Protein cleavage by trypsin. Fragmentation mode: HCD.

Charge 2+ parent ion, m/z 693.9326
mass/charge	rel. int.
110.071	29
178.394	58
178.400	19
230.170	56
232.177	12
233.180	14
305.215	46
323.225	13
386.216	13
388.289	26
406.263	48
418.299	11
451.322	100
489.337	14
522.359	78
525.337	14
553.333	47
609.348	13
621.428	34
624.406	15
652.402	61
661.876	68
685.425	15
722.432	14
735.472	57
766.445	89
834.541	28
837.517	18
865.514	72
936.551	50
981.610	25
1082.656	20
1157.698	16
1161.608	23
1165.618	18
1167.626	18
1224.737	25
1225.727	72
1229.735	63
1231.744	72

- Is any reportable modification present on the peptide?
  Yes, the peptide has a TMTpro tag on the N-terminus and a TMTpro tag on K7.

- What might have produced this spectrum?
  [+304.2071]-TFVNVAK[+304.2071] - 0.99

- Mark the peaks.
  451.32: y1; 522.36: y2; 621.43: y3; 735.47: y4; 834.54: y5; 981.61: y6; 406.26: b1; 553.33: b2; 652.40: b3; 766.45: b4; 865.51: b5; 936.55: b6; 525.34: a2; 624.41: a3; 837.52: a5; 685.43: prec-NH3++; 305.22: whole tag

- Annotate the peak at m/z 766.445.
  The peak at m/z 766.445 is the ion b4, which here means the first 4 residues (TFVN), charge 1+.

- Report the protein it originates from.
  Hydroxymethylglutaryl-CoA synthase (ERG13, P54839), residues 346 to 352.

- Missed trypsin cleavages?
  There are none.